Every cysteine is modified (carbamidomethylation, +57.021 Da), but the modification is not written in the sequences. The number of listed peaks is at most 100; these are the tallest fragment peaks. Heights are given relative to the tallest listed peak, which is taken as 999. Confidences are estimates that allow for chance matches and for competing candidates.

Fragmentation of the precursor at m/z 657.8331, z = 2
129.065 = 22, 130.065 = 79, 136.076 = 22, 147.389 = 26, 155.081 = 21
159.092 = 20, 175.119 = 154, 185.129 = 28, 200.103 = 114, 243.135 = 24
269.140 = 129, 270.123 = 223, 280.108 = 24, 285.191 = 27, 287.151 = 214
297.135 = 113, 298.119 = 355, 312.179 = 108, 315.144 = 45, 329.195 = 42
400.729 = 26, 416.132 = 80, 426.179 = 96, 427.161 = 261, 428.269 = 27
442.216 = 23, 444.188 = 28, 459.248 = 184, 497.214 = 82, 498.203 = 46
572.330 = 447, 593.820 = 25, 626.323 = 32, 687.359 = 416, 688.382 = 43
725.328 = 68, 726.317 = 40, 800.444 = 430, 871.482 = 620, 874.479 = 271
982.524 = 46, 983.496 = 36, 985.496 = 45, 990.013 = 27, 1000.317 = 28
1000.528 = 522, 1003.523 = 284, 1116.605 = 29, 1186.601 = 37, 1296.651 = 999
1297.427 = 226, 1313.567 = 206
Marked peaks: y1 +R 175.119 | y2 +H 312.179 | y3 +F 459.248 | y4 +I 572.330 | y5 +D 687.359 | y6 +L 800.444 | y6^2 400.729 | y7 +A 871.482 | y8 +E 1000.528 | y9 +W 1186.601 | b2 +QW 315.144 | b3 +E 444.188 | y3-17 442.216 | y8-18 982.524 | y8-17 983.496 | b2-18 297.135 | b2-17 298.119 | b3-18 426.179 | b3-17 427.161 | b4-18 497.214 | b4-17 498.203 | b6-18 725.328 | b6-17 726.317 | a2 287.151 | int. AL 185.129 | W immonium 159.092
Possible peptides: {"QWEALDIFHR": 0.99}
Share of listed intensity explained: 59%
Observed mass: 1313.652 Da

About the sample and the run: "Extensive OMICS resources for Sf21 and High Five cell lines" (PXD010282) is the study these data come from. The study's record names Spodoptera frugiperda and Trichoplusia ni. Recorded for this sample: strain: High Five; material: cells; extract: tryptic peptides, high pH reversed-phase prefractionated; method: MaxQuant Andromeda peak list, HCD FTMS. The protease used was trypsin. Fragment peaks have been charge-reduced to 1+ wherever their charge could be determined.